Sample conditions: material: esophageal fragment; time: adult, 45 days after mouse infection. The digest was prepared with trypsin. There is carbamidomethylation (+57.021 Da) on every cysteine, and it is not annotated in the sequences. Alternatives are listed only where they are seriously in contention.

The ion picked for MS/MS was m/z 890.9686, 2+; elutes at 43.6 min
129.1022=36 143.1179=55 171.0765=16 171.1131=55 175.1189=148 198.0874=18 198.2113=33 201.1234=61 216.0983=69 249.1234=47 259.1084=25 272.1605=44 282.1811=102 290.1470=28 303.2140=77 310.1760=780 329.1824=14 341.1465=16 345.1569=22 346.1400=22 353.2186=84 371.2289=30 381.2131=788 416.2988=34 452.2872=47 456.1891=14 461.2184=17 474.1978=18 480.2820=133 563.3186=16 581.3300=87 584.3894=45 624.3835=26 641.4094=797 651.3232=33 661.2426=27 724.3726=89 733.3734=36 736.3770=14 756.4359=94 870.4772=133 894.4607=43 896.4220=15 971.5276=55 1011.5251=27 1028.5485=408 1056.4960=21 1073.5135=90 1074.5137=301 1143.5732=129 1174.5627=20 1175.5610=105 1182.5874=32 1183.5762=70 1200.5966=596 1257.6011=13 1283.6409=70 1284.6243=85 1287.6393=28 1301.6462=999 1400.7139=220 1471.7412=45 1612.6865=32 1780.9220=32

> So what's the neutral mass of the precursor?
Taking the proton mass 1.00728 off the m/z and then multiplying by 2 gives 1779.923 Da.

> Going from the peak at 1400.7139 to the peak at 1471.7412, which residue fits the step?
Gap 71.0273: alanine (A), residue mass 71.0371.

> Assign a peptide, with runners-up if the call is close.
1. (-17.03)-QVVAVTGDGTNDGPALKR - 0.99

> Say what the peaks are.
1301.6462 y13
641.4094 y6
381.2131 b4
310.1760 b3
1200.5966 y12
1028.5485 y10
1400.7139 y14
175.1189 y1
480.2820 b5
870.4772 y8
1143.5732 y11
282.1811 a3
756.4359 y7
581.3300 b6
1284.6243 y13-NH3
353.2186 a4
303.2140 y2
1283.6409 y13-H2O
1183.5762 y12-NH3
216.0983 int(TN)
201.1234 int(VT)
171.1131 int(VA)
143.1179 int(VA-CO)
971.5276 y9
452.2872 a5
584.3894 y5
1471.7412 y15
272.1605 int(AVT)
416.2988 y3
651.3232 y13^2+
1182.5874 y12-H2O
1780.9220 parent
371.2289 int(VAVT)
1011.5251 y10-NH3
624.3835 y6-NH3
198.0874 int(TN-H2O)
341.1465 int(DGPA)
563.3186 b6-H2O
329.1824 int(AVTG)
736.3770 y15^2+
Probably mixed in: EFSQLTPNESEEQLK/2 at m/z 889.93, with y6 733.3734, y9 1073.5135, y10 1174.5627, y11 1287.6393